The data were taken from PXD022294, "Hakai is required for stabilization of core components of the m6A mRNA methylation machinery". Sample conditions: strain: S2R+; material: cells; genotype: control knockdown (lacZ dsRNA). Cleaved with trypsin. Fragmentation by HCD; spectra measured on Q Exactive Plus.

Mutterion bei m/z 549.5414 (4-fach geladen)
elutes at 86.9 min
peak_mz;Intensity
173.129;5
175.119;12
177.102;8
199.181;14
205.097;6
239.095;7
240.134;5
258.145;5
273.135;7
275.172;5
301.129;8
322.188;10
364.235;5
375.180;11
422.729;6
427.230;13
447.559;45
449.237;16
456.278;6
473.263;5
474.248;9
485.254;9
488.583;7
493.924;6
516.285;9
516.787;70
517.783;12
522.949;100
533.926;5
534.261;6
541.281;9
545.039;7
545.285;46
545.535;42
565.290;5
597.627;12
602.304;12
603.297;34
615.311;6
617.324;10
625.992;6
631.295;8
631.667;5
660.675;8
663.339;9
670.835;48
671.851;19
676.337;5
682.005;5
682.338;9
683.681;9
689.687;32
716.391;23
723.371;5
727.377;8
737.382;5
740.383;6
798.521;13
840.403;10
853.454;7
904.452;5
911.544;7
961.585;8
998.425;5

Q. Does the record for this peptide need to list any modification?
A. Negative.

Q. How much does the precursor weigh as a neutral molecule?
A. From (m/z − 1.00728) × 4 we get 2194.136 Da.

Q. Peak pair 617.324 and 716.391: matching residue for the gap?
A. Subtraction gives 99.067, which matches the residue mass of valine (V) (99.068).

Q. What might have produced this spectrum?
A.
#1 KSDNIRVEEGTLHVDNIQK | 99%

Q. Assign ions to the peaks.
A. 275.17 (y2), 617.32 (y5), 716.39 (y6), 853.45 (y7), 427.23 (y7 2+), 660.68 (y17 3+), 689.69 (y18 3+), 615.31 (b11 2+), 671.85 (b12 2+), 740.38 (b13 2+), 493.92 (b13 3+), 565.29 (b15 3+), 904.45 (b16 2+), 603.30 (b16 3+), 683.68 (b18 3+), 258.15 (y2-NH3), 663.34 (b12-NH3 2+), 545.04 (prec-H2O 4+), 545.29 (prec-NH3 4+), 545.54 (prec-NH3 4+ isotope)

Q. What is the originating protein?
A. Cell adhesion molecule Dscam1 (Dscam1, Q0E9H9), residues 764 to 782 (other genes whose proteins hold it: 1).